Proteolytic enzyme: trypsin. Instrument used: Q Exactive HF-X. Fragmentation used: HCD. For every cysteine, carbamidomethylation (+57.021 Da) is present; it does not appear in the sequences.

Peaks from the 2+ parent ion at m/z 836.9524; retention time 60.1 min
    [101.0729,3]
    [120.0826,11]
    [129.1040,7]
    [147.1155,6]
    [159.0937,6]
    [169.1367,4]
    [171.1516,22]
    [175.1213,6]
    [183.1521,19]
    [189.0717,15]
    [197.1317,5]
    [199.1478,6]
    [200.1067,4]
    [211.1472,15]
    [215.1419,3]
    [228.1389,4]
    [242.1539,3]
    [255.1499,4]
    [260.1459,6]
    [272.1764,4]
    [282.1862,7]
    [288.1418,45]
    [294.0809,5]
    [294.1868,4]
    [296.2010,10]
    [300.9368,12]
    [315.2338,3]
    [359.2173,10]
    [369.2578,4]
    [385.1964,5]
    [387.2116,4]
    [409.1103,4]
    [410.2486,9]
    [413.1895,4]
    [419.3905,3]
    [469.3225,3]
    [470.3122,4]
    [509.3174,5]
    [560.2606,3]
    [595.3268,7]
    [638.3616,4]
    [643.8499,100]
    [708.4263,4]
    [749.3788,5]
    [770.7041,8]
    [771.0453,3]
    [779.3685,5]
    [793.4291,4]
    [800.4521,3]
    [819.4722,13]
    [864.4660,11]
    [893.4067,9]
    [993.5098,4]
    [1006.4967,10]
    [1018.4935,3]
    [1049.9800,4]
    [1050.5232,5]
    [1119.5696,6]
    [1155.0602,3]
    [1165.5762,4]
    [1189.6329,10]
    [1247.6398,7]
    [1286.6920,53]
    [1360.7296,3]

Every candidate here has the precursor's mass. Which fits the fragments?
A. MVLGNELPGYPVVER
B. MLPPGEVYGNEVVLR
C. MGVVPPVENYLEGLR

The answer is C, MGVVPPVENYLEGLR. Looking at matched b and y ions, we get 1 for A, 1 for B and 9 for C.

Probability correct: 0.99
What each peak is: 643.8499 y11²⁺, 1286.6920 y11, 288.1418 b3, 171.1516 int(VV-CO), 189.0717 b2, 864.4660 y7, 1189.6329 y10, 359.2173 a4, 296.2010 int(VVP), 595.3268 y10²⁺, 199.1478 int(VV), 260.1459 a3, 175.1213 y1, 197.1317 int(VP), 993.5098 y8, 387.2116 b4, 294.1868 int(VPP), 169.1367 int(VP-CO)